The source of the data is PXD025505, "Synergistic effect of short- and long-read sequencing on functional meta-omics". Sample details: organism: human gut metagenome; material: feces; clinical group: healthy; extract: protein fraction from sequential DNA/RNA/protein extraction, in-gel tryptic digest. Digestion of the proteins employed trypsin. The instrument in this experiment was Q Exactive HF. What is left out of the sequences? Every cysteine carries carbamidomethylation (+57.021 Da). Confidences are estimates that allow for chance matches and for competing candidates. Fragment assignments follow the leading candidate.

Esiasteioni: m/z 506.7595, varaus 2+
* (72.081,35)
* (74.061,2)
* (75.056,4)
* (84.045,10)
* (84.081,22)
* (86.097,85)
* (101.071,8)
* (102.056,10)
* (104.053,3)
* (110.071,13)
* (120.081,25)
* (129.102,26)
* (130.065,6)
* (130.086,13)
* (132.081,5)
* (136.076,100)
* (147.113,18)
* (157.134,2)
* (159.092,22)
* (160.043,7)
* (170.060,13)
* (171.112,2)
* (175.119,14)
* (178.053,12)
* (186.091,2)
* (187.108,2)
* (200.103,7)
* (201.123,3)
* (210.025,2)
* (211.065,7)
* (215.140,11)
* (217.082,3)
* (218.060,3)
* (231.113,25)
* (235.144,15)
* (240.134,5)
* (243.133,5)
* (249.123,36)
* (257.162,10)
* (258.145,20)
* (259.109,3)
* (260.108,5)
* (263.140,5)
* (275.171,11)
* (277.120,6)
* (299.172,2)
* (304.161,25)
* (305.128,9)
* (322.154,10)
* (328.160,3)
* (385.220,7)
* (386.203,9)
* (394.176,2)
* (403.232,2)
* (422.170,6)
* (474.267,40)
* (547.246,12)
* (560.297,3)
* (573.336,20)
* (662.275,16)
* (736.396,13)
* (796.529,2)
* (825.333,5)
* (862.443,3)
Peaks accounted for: 72.081 is V immonium, 84.045 is E-H2O immonium, 84.081 is K-NH3 immonium, 101.071 is Q immonium, 102.056 is a1, 120.081 is F immonium, 129.102 is y1-H2O, 130.086 is y1-NH3, 136.076 is Y immonium, 147.113 is y1, 171.112 is internal VA, 200.103 is internal AQ, 235.144 is internal YV-CO, 249.123 is a2, 257.162 is y2-H2O, 258.145 is y2-NH3, 259.109 is b2-H2O, 263.140 is internal YV, 275.171 is y2, 277.120 is b2, 299.172 is internal VAQ, 328.160 is internal AQQ, 385.220 is y3-H2O, 386.203 is y3-NH3, 403.232 is y3, 422.170 is b3-H2O, 474.267 is y4, 573.336 is y5, 736.396 is y6
ID: EFYVAQQK
Conf.: very strong
Other possibilities: n/a
Modifications: none
Molecular formula: C47H69N11O14
Precursor mass error: +1.9 ppm
Backbone bonds with an ion: 6 of 7
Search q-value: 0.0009
Order taken from the database: E1-F2